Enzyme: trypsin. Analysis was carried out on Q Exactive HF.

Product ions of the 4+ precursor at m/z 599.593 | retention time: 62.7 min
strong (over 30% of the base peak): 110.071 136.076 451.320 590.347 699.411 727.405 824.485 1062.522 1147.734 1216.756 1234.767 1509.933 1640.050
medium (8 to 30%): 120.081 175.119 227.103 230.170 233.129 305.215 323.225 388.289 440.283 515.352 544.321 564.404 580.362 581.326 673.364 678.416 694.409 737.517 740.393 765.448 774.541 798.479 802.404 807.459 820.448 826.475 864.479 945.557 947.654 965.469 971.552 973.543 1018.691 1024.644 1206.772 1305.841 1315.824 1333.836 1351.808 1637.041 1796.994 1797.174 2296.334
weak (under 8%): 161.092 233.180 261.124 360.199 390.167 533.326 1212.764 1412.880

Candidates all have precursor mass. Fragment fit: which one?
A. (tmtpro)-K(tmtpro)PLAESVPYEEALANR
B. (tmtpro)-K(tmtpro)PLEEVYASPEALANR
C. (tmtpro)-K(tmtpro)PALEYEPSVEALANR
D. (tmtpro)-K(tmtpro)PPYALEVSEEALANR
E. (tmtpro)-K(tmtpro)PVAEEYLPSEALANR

Answer: A

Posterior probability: 99%
Peak labels:
175.12 → y1
360.20 → y3
544.32 → y5
673.36 → y6
802.40 → y7
965.47 → y8
1062.52 → y9
737.52 → b1
947.65 → b3
1018.69 → b4
1147.73 → b5
1234.77 → b6
1333.84 → b7
1216.76 → b6-H2O
1315.82 → b7-H2O
1412.88 → b8-H2O
1206.77 → a6
1305.84 → a7
390.17 → PYE internal
136.08 → immonium Y
305.22 → cleaved tag
Looks chimeric with: (tmtpro)-VEGHVFPEFK(tmtpro), charge 3, m/z 599.68; its peaks: y1 451.32, b2 533.33, b3 590.35, b4 727.41, y4 824.49, b5 826.48, y5 971.55, b6 973.54